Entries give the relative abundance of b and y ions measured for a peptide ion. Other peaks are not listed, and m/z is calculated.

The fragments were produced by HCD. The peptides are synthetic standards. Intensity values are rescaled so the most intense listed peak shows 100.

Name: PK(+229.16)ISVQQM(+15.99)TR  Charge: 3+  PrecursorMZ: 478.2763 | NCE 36
175.1190 21 y1
228.1626 11 b2^2+
276.1666 8 y2
284.7047 14 b3^2+
328.2206 26 b4^2+
340.1632 4 y5^2+
423.2020 8 y3
441.7841 3 b6^2+
455.3179 100 b2
551.2606 21 y4
568.4020 12 b3
655.4340 15 b4
668.3845 8 y9^2+
679.3192 43 y5
754.5024 5 b5
778.3876 16 y6
865.4196 20 y7
882.5610 1 b6
978.5037 3 y8

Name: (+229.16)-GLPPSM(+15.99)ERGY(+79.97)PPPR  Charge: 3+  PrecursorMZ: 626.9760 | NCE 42
175.1190 62 y1
233.6423 3 y4^2+
272.1717 15 y2
287.1917 29 b1
369.2245 11 y3
400.2757 100 b2
461.7184 7 y7^2+
466.2773 37 y4
497.3285 8 b3
526.2397 5 y8^2+
585.8105 3 b9^2+
681.4133 7 b5
707.3254 11 b10^2+
766.3284 19 y6

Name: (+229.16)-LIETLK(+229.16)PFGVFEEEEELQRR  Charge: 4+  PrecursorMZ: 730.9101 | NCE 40
166.1137 1 y2^2+
175.1190 60 y1
286.6850 19 y4^2+
331.2201 4 y2
343.2543 46 b1
351.2063 17 y5^2+
415.7276 22 y6^2+
456.3383 26 b2
459.2786 4 y3
480.2489 20 y7^2+
544.7702 21 y8^2+
578.8889 100 b6^2+
585.3809 34 b3
609.2914 2 y9^2+
627.4153 2 b7^2+
682.8257 5 y10^2+
686.4286 36 b4
700.9495 11 b8^2+
708.0425 4 y15^3+
729.4603 49 b9^2+
732.3599 3 y11^2+
745.7372 3 y16^3+
760.8706 10 y12^2+
778.9944 35 b10^2+
799.5127 24 b5
822.4340 7 y18^3+
830.4479 6 y6
834.4048 7 y13^2+
852.5287 13 b11^2+
860.1287 9 y19^3+
882.9312 45 y14^2+
916.1738 10 b19^3+
917.0499 9 b12^2+
959.4905 5 y7
981.5712 9 b13^2+
1046.0925 3 b14^2+
1088.5331 6 y8
1110.6139 3 b15^2+
1156.7705 5 b6
1168.6260 4 y17^2+
1175.1351 4 b16^2+
1289.6893 3 y19^2+
1295.7064 6 b18^2+
1364.6440 9 y10
1764.8551 7 y14

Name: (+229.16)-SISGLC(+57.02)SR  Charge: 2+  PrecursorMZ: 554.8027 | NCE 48
175.1190 63 y1
262.1510 15 y2
317.2022 48 b1
422.1816 8 y3
430.2863 26 b2
517.3184 31 b3
574.3398 100 b4
592.2872 8 y5
679.3192 14 y6
687.4238 17 b5
792.4033 6 y7

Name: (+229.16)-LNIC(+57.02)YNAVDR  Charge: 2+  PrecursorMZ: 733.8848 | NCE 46
175.1190 100 y1
290.1459 10 y2
343.2543 36 b1
389.2143 5 y3
457.2972 77 b2
460.2514 7 y4
570.3813 36 b3
574.2944 5 y5
730.4119 31 b4
737.3577 6 y6
893.4752 7 b5
897.3883 6 y7
1007.5182 8 b6
1010.4724 3 y8
1078.5553 1 b7
1124.5153 3 y9

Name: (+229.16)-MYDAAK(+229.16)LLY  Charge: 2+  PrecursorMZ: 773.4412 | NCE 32
361.2107 26 b1
524.2740 10 b2
569.8202 51 b6^2+
626.3622 82 b7^2+
639.3010 62 b3
682.9042 100 b8^2+
710.3381 11 b4
765.5072 11 y4
781.3752 15 b5
836.5443 9 y5
907.5814 38 y6
1022.6083 12 y7
1185.6716 18 y8

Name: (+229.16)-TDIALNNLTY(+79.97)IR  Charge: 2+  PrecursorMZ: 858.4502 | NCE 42
175.1190 42 y1
288.2030 7 y2
331.2179 13 b1
446.2448 100 b2
531.2327 7 y3
559.3289 28 b3
630.3660 46 b4
632.2803 8 y4
743.4501 20 b5
745.3644 7 y5
857.4930 16 b6
859.4073 6 y6
971.5359 13 b7
973.4503 4 y7
1084.6200 2 b8
1086.5343 4 y8
1157.5714 6 y9
1185.6677 1 b9
1270.6555 8 y10
1385.6825 1 y11

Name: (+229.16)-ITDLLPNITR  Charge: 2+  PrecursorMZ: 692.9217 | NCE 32
175.1190 36 y1
276.1666 4 y2
343.2543 46 b1
389.2507 2 y3
444.3019 13 b2
559.3289 100 b3
600.3464 35 y5
672.4130 34 b4
713.4304 14 y6
785.4970 95 b5
826.5145 90 y7
941.5414 17 y8
996.5927 15 b7
1042.5891 64 y9
1109.6768 8 b8
1210.7245 13 b9